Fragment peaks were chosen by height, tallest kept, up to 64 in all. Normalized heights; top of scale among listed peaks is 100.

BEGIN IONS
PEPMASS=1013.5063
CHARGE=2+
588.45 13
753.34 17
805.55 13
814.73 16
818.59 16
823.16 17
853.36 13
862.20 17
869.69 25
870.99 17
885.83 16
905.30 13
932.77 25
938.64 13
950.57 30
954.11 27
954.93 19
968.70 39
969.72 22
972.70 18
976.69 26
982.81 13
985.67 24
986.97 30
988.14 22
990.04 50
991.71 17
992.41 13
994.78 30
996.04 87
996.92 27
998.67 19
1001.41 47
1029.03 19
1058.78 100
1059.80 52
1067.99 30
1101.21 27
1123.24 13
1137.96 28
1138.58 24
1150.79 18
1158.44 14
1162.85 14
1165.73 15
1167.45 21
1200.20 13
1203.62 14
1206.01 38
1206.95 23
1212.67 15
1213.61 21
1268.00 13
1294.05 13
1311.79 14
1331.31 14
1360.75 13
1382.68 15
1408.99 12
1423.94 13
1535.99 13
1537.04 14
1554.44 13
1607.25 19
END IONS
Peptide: DFEVQDSFPFPIALSWK
Probability: 85%
Molecular formula: C98H136N20O27; Calculated monoisotopic mass: 2024.9884 Da; Error: +4.8 ppm; Matched intensity: 25%; Cleavages seen: 4 of 16; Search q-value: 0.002
Assignments: y9 1058.78 | y9 M+1 1059.80 | b8 968.70 | y10 1206.01 | b8-H2O 950.57 | y10 M+1 1206.95 | b8 M+1 969.72 | y7 814.73 | b10 1212.67 | y13 M+1 1537.04 | y13 1535.99

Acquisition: The sample was taken from Selaginella moellendorffii. Sample details: run type: fraction series; material: green tissue; extract: native protein extract, size exclusion chromatography; fraction: SEC fraction 06. Proteolytic enzyme: trypsin. Analysis was carried out on Orbitrap Fusion Lumos. Low-resolution MS/MS; allow 0.5 m/z on fragment masses.